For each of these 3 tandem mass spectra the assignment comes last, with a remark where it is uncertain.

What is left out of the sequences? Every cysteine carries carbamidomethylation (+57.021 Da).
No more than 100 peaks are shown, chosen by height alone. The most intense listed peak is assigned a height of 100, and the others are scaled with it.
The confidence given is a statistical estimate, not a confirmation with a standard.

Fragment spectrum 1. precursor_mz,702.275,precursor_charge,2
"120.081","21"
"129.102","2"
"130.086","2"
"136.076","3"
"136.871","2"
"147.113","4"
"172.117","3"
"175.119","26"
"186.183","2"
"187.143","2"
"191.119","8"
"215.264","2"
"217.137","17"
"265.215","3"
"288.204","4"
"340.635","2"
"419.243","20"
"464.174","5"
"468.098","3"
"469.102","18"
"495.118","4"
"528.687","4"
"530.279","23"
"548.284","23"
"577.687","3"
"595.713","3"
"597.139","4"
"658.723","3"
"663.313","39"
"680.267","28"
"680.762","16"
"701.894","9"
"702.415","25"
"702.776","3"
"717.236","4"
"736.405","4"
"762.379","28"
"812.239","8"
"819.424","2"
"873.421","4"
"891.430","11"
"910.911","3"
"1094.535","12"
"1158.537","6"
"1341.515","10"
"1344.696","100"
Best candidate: none found
Precursor neutral mass: 1402.535 Da

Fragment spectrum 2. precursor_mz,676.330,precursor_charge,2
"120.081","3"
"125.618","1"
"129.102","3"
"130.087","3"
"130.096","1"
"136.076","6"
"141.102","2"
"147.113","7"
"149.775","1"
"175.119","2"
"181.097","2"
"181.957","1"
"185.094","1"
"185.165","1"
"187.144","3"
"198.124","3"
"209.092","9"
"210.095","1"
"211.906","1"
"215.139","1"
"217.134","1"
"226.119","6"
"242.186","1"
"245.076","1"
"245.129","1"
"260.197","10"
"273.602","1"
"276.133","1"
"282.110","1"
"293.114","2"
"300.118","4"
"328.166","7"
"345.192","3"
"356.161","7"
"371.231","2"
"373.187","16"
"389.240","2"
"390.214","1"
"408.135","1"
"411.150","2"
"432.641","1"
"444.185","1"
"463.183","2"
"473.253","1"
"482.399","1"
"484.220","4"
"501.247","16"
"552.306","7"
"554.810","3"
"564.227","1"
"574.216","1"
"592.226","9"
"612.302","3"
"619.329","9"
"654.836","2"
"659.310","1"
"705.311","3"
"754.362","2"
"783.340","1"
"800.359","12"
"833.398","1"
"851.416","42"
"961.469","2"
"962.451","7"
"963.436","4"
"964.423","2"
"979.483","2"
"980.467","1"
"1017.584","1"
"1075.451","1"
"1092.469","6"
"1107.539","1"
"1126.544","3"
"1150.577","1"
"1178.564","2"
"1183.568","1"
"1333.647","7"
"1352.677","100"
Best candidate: RTTDYYYELK
Chance of being right: 65%
Other candidates: RTDTYYYELK, 25%; none of these, 10%
These differ by one swap of neighbours.
Precursor neutral mass: 1350.645 Da
Explained peaks for the first candidate:
129.102 → y1-H2O
130.087 → y1-NH3
136.076 → Y immonium
147.113 → y1
242.186 → y2-H2O
260.197 → y2
371.231 → y3-H2O
389.240 → y3
552.306 → y4
783.340 → b6-NH3
800.359 → b6
1075.451 → b8-NH3
1092.469 → b8

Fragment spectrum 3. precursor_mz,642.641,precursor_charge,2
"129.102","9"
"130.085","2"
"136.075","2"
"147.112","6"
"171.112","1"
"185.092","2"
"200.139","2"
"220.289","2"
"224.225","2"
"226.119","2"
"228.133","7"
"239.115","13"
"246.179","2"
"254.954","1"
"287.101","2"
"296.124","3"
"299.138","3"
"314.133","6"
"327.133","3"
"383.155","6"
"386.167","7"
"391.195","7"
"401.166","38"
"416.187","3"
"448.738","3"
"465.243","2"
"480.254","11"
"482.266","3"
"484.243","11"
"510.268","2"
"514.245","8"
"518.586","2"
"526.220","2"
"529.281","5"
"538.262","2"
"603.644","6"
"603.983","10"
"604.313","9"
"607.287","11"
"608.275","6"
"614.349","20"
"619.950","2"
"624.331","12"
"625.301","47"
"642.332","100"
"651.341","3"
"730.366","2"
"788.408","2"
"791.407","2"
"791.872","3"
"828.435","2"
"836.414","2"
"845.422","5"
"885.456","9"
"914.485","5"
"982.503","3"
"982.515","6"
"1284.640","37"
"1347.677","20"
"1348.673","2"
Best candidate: no reliable match
Precursor neutral mass: 1283.267 Da

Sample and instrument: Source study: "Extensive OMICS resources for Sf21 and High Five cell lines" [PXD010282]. Species in the dataset: Spodoptera frugiperda and Trichoplusia ni. The digestion used trypsin. Multiply charged fragments may be listed at their singly charged m/z, since the data were charge-deconvoluted.